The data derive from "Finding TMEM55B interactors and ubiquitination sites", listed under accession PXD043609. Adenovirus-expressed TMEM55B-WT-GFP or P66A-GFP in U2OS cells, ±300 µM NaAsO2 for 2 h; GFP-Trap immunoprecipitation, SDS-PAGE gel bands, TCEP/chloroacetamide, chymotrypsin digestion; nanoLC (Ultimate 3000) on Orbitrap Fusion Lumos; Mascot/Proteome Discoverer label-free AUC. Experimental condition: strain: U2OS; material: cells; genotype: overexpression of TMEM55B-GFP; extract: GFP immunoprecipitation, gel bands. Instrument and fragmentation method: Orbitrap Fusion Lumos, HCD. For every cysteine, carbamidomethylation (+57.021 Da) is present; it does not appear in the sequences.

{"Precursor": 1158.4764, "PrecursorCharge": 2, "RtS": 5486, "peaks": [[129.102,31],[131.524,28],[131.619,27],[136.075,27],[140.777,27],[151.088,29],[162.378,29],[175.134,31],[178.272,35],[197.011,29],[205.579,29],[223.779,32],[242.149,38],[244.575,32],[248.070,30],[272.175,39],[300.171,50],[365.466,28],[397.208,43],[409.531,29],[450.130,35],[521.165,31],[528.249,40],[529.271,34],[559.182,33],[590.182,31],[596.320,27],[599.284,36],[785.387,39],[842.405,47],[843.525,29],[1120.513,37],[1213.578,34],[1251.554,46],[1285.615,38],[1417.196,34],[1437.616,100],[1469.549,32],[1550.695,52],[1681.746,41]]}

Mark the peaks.
397.208 is y3 +SYK, 528.249 is y4 +M, 599.284 is y5 +A, 785.387 is y7 +SV, 842.405 is y8 +G, 1120.513 is y10 +MF, 1251.554 is y11 +M, 1437.616 is y13 +GE, 1550.695 is y14 +L, 1681.746 is y15 +M, 248.070 is b2 +CS, 450.130 is b4 +SD, 521.165 is b5 +A, 129.102 is y1-H2O, 136.075 is Imm-Y

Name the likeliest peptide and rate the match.
- CSSDANMLGEMMFGSVAMSYK (confidence 99%)

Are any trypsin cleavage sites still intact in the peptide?
Missed sites: 0.

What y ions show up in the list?
y3, y4, y5, y7, y8, y10, y11, y13, y14 and y15.

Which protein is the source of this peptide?
Folliculin-interacting protein 1 (FNIP1, Q8TF40), residues 122 to 142.